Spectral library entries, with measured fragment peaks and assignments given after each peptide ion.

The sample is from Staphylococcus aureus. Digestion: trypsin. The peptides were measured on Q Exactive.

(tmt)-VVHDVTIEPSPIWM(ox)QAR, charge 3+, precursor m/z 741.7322
110.072 = 119 [immonium H],
157.097 = 52 [internal PS-CO],
159.092 = 20 [immonium W],
175.119 = 39 [y1],
183.149 = 81 [internal PI-CO],
185.092 = 43 [internal PS],
187.108 = 24,
187.144 = 64 [internal TI-CO],
211.144 = 35 [internal PI],
215.139 = 34 [internal TI],
230.170 = 45 [tag ion],
246.156 = 14 [y2],
248.180 = 17,
253.093 = 23 [internal HD],
264.134 = 14,
298.139 = 25,
301.243 = 24 [a1],
329.238 = 78 [b1],
340.199 = 17,
352.161 = 15 [internal VHD],
357.188 = 22 [y3-NH3],
374.215 = 25 [y3],
376.272 = 16,
400.312 = 15 [a2],
428.307 = 188 [b2],
431.252 = 15,
457.251 = 29 [y4-CH4SO],
521.250 = 29 [y4],
537.371 = 52 [a3],
565.365 = 247 [b3],
608.408 = 75,
626.303 = 15,
643.331 = 97 [y5-CH4SO],
680.392 = 1000 [b4],
707.328 = 109 [y5],
733.457 = 35,
751.465 = 185 [a5],
756.414 = 25 [y6-CH4SO],
779.460 = 274 [b5],
820.412 = 33 [y6],
834.502 = 14,
836.480 = 49,
836.490 = 18,
844.487 = 16,
852.513 = 29 [a6],
853.466 = 153 [y7-CH4SO],
862.497 = 742 [b6-H2O],
880.508 = 245 [b6],
917.465 = 125 [y7],
940.499 = 57 [y8-CH4SO],
947.587 = 38,
965.598 = 27 [a7],
975.581 = 37 [b7-H2O],
993.593 = 45 [b7],
1004.497 = 34 [y8],
1019.542 = 15,
1037.551 = 453 [y9-CH4SO],
1101.550 = 133 [y9],
1122.635 = 70 [b8],
1148.584 = 30,
1166.595 = 86 [y10-CH4SO],
1230.594 = 26 [y10],
1279.678 = 29 [y11-CH4SO],
1380.727 = 21 [y12-CH4SO]
Chance of being right: 99%